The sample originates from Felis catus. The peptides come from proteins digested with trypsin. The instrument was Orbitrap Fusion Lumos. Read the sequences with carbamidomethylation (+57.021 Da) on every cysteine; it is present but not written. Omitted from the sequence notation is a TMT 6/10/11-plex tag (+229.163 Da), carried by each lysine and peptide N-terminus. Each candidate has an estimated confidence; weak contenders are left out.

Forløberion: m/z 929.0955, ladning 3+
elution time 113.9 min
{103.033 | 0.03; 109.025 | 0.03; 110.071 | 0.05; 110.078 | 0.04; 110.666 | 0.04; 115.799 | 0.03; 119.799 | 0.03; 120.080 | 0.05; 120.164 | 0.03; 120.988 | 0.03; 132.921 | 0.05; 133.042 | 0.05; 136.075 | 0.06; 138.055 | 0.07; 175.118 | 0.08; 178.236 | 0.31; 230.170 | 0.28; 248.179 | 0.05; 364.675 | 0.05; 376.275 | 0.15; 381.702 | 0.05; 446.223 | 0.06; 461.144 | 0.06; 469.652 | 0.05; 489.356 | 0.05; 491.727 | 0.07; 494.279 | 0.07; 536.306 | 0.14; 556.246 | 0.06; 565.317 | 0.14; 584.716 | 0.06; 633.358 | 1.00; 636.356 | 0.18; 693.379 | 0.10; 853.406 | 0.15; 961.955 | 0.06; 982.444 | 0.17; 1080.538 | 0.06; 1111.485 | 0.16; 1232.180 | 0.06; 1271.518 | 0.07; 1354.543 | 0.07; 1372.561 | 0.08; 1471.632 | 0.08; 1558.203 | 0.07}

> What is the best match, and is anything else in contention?
TYAAGCEECTVFSCSSIPCK
Assignment confidence: 0.99

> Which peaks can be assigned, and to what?
633.36: y3, 230.17: cleaved tag, 636.36: b4, 982.44: b7, 1111.49: b8, 853.41: b6, 376.28: y1, 565.32: b3, 536.31: y2, 693.38: b5, 1471.63: b11, 1372.56: b10, 494.28: b2, 1271.52: b9, 1354.54: b10-H2O, 1080.54: y7, 136.08: immonium Y, 120.08: immonium F, 133.04: immonium C(cam)